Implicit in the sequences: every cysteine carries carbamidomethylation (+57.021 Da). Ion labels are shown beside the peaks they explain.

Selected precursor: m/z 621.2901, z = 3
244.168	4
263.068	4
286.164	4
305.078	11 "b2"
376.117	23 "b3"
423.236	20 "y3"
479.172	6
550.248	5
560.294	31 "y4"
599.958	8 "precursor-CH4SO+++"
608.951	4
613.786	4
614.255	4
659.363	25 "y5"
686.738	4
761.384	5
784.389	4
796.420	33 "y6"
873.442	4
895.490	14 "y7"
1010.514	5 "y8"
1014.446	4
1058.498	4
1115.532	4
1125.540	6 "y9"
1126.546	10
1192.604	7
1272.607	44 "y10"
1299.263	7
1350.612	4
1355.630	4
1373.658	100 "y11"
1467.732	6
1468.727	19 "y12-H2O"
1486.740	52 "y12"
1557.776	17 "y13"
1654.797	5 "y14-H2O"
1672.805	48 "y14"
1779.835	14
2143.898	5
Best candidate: (ac)-M(ox)DALTFDDVHVHFTR
Estimated probability: 99%
PTMs: acetylation on the N-terminus and oxidation on M1
Molecular formula: C82H120N22O26S
Error: +1.1 ppm
Share of listed intensity explained: 79%
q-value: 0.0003

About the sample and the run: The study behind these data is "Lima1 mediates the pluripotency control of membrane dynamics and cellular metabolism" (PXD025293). Sample from Mus musculus. Conditions of this sample: treatment: proximity-dependent biotinylation of Lima1 interactors; extract: anti-biotin antibody enrichment of biotinylated peptides. Cleaved with trypsin. Instrument used: timsTOF Pro. The peak lists were processed by MaxQuant, which moves fragments of known charge to their 1+ m/z.